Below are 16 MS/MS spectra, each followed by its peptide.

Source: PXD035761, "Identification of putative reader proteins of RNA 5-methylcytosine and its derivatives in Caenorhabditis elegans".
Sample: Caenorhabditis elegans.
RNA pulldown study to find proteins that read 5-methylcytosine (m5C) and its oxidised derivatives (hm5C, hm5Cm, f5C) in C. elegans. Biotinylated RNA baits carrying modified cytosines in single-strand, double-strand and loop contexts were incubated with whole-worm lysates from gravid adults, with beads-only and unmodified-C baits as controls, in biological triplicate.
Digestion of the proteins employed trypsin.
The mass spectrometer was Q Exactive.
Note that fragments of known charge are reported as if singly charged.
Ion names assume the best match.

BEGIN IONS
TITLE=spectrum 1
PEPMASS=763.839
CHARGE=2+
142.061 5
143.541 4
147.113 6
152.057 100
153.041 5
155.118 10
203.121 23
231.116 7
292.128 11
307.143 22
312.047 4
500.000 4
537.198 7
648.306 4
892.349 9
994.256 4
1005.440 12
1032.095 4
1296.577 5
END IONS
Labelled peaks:
mz,ion
147.11,y1
203.12,a2
231.12,b2
892.35,y8
1005.44,y9
1296.58,y11
First choice: VMYQLDEEADADK
Match confidence: 90%
Could also be: none close

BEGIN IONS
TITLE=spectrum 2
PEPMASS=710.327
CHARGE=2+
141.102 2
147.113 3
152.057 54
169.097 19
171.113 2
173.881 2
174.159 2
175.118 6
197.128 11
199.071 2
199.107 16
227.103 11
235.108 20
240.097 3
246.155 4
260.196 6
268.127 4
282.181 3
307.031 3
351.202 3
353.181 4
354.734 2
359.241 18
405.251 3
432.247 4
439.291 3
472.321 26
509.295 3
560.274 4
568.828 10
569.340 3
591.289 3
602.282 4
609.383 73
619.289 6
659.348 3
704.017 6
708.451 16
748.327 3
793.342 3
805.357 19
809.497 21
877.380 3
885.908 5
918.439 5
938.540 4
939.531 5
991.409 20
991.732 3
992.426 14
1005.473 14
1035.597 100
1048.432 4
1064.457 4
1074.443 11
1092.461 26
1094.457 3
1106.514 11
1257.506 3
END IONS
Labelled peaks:
mz,ion
147.11,y1
199.07,b2-H2O
260.20,y2
432.25,y4
602.28,y11++
805.36,y7
918.44,y8
1005.47,y9
1106.51,y10
First choice: (+42.01)-SSPTSLEEDGDIK
Match confidence: 90%
Could also be: none close

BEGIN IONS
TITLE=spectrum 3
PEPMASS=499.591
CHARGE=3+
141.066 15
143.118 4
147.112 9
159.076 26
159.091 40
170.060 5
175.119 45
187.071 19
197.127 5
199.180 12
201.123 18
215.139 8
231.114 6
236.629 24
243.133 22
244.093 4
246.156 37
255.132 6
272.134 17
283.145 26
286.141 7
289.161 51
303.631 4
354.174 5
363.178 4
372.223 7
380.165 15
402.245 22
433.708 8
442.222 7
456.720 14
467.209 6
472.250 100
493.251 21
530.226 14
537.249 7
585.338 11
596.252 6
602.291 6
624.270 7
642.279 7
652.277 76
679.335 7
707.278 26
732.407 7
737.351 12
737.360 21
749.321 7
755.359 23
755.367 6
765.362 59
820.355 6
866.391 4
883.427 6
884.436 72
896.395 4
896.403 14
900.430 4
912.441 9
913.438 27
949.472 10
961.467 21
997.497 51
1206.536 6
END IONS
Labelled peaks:
mz,ion
175.12,y1
236.63,y4++
244.09,b2
246.16,y2
456.72,b7++
472.25,y4
537.25,b4
585.34,y5
652.28,b5
732.41,y6
765.36,b6
884.44,a7
912.44,b7
First choice: DQRHDLFLPEAR
Match confidence: 99%
Could also be: none close

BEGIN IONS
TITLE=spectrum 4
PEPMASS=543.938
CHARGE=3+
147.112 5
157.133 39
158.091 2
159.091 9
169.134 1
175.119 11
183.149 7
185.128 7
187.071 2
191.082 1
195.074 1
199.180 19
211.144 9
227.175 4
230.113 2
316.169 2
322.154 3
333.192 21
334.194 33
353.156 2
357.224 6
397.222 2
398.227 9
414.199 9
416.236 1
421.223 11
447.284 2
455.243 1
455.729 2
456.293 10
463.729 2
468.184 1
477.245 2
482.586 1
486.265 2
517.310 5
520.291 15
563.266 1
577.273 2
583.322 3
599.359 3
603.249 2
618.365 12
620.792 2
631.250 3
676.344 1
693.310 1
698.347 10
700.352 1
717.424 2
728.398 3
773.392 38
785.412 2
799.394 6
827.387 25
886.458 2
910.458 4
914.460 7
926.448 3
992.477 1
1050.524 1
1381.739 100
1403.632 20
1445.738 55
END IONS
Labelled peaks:
mz,ion
158.09,y1-NH3
159.09,W immonium
175.12,y1
199.18,a2
227.18,b2
353.16,int(SQH)
455.73,y7++
468.18,int(DSQH)
577.27,y4
620.79,y10++
676.34,y5
693.31,y11-H2O++
773.39,y6
910.46,y7
1403.63,y11
First choice: ILYDSQHPVSWER
Match confidence: 99%
Could also be: none close

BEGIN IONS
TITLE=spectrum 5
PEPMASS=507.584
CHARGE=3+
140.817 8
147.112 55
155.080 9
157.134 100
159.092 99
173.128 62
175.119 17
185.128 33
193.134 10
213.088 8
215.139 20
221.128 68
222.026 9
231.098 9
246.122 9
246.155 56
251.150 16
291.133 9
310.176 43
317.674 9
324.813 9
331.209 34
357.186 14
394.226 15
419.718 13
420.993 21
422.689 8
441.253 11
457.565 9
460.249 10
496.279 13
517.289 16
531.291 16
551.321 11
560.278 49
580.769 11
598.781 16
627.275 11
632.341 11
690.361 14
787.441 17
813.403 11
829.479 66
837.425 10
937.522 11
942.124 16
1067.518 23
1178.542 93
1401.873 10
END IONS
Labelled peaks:
mz,ion
147.11,y1
310.18,y2
496.28,y4
598.78,y10++
690.36,y6
837.43,y7
1067.52,y9
1178.54,y10-H2O
First choice: NPLETEFGHSVYK
Match confidence: 99%
Could also be: none close

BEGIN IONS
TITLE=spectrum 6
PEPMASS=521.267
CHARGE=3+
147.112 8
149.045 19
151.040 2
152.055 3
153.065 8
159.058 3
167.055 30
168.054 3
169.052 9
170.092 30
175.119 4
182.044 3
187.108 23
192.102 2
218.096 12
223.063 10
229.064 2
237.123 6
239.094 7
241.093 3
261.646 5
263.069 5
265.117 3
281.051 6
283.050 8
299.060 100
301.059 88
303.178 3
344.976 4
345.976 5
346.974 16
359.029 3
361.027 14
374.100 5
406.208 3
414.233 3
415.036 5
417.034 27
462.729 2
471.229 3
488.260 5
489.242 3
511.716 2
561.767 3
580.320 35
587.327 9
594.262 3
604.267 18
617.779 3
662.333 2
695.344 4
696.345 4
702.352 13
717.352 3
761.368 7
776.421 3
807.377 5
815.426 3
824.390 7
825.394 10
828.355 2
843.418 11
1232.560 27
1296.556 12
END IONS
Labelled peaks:
mz,ion
175.12,y1
471.23,y4-NH3
488.26,y4
587.33,y5
702.35,y6
761.37,b7
843.42,b8-NH3
First choice: FAHPPPNVDVQQGR
Match confidence: 90%
Could also be: none close

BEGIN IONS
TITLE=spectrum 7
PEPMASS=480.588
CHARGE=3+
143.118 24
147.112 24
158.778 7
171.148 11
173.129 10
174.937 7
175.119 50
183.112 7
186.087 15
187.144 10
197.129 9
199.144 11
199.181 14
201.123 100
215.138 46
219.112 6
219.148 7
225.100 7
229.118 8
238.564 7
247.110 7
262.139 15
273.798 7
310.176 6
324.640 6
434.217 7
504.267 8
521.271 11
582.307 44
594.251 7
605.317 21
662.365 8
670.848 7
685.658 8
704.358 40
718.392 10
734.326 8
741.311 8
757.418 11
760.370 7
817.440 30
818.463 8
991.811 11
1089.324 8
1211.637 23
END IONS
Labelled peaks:
mz,ion
175.12,y1
201.12,a2
229.12,b2
521.27,y9++
670.85,y12++
704.36,y6
718.39,b7-H2O
817.44,y7
1211.64,y11
First choice: VEGLSHLSAEIER
Match confidence: 99%
Could also be: none close

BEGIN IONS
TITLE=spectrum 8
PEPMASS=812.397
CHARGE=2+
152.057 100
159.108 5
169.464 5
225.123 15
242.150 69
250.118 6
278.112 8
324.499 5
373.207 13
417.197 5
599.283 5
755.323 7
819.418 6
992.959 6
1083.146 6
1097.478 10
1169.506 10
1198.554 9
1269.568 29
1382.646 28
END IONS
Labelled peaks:
mz,ion
225.12,b2-NH3
242.15,b2
250.12,int(YN-CO)
278.11,int(YN)
755.32,y6
1097.48,y9
1269.57,y11
1382.65,y12
First choice: LQLTANDIYNESDK
Match confidence: 90%
Could also be: none close

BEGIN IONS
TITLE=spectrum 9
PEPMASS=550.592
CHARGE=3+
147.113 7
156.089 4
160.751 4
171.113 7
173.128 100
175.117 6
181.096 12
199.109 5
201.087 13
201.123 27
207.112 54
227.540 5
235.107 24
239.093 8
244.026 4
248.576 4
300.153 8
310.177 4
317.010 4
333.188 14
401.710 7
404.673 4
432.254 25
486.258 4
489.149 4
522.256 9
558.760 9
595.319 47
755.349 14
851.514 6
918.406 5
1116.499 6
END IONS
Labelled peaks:
mz,ion
171.11,int(PT-CO)
173.13,int(VT-CO)
175.12,y1
181.10,int(PT-H2O)
199.11,int(PT)
201.09,int(AE)
201.12,int(VT)
207.11,a2
235.11,b2
300.15,int(AEV)
333.19,y3
432.25,y4
558.76,y9++
595.32,y5
755.35,y6
918.41,y7
1116.50,y9
First choice: AYAEVPTYC(+57.02)YVTGR
Match confidence: 99%
Could also be: none close

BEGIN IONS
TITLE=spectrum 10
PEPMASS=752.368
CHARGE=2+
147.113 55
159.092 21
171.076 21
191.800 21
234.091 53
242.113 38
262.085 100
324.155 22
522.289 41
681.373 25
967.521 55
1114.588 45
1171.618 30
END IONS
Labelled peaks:
mz,ion
147.11,y1
234.09,a2
262.09,b2
522.29,y4
967.52,y8
1114.59,y9
1171.62,y10
First choice: TC(+57.02)AGFGFIQFVEK
Match confidence: 99%
Could also be: none close

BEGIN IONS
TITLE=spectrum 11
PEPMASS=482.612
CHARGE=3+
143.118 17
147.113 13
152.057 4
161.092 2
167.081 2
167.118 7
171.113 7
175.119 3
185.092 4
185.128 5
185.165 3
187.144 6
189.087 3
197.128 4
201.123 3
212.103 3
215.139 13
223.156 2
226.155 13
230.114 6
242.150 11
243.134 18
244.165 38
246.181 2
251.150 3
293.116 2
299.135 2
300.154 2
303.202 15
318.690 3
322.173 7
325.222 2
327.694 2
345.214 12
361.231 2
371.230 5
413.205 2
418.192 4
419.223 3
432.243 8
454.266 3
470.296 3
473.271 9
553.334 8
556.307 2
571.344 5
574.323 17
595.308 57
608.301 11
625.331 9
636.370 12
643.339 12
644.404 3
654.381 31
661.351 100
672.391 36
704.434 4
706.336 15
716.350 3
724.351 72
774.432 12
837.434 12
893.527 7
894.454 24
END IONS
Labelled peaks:
mz,ion
147.11,y1
161.09,int(ST-CO)
187.14,int(TI-CO)
189.09,int(ST)
197.13,int(TI-H2O)
201.12,int(VT)
212.10,int(TQ-H2O)
215.14,int(TI)
226.16,y2-H2O
230.11,int(TQ)
243.13,int(IE)
244.17,y2
322.17,y6-H2O++
327.69,b6-H2O++
345.21,y3
371.23,b3
418.19,int(STQT)
470.30,b4
473.27,y4
553.33,b5-H2O
556.31,y5-H2O
571.34,b5
574.32,y5
643.34,y6-H2O
654.38,b6-H2O
661.35,y6
672.39,b6
774.43,y7
First choice: KIEVTTISTQTPK
Match confidence: 99%
Could also be: none close

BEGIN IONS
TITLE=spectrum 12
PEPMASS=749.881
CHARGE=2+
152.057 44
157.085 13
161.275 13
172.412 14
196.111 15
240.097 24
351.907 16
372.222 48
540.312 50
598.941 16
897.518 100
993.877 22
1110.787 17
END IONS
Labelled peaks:
mz,ion
240.10,b2-H2O
372.22,y3
540.31,y5
897.52,y8
First choice: EQSEQPFLPAPQK
Match confidence: 90%
Could also be: none close

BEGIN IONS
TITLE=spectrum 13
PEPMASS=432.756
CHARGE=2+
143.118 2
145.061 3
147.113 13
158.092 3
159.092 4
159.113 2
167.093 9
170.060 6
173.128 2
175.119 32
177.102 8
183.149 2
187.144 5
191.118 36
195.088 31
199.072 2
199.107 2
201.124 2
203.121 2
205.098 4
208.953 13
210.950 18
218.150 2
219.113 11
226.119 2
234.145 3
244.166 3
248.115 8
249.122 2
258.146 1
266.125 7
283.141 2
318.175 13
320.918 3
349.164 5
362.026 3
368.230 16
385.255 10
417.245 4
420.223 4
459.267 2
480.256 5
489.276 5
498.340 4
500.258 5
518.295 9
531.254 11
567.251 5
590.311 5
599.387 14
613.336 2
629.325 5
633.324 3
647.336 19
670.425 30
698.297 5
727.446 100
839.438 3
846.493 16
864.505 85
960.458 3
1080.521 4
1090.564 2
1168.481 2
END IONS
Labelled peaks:
mz,ion
158.09,y1-NH3
167.09,a2
175.12,y1
195.09,b2
248.12,b3-H2O
266.13,b3
349.16,b4-H2O
368.23,y3-NH3
385.26,y3
480.26,b5
498.34,y4
599.39,y5
670.43,y6
727.45,y7
864.51,parent
First choice: HGATIPLR
Match confidence: 99%
Could also be: none close

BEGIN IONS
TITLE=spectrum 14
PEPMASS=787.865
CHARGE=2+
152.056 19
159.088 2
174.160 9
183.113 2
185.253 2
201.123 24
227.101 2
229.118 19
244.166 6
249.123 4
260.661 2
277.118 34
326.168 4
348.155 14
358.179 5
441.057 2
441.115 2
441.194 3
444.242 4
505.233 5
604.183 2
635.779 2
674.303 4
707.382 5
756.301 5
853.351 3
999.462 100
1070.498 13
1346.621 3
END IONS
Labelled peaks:
mz,ion
201.12,a2
227.10,int(PE)
229.12,b2
244.17,y2
249.12,int(FE-CO)
277.12,int(FE)
348.16,int(FEA)
358.18,b3-H2O
444.24,y4
505.23,b4
674.30,y6
999.46,y9
1070.50,y10
1346.62,y12
First choice: EVFEAPEVDDEAPK
Match confidence: 90%
Could also be: none close

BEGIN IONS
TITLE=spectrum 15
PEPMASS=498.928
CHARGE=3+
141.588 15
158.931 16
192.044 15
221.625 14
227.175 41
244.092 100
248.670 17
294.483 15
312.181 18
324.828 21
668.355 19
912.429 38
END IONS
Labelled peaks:
mz,ion
227.18,int(IL)
244.09,b2
312.18,y2
668.36,y5
912.43,y7
First choice: DQILLDEGIWHR
Match confidence: 90%
Could also be: none close

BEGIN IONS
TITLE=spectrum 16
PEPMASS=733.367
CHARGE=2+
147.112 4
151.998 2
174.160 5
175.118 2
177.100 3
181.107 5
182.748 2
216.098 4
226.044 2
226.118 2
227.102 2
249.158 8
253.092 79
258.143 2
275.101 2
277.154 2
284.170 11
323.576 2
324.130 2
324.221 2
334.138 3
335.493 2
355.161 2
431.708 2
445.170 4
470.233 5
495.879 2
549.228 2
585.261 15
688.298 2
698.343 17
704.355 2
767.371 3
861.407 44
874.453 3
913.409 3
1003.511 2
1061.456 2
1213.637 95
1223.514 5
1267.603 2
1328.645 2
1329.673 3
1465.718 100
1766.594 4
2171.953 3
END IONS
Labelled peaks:
mz,ion
175.12,y1
253.09,b2
258.14,int(AVS)
704.36,y6
874.45,y8
1213.64,y11
1465.72,parent
First choice: HDPIEAVSEIAER
Match confidence: 99%
Could also be: none close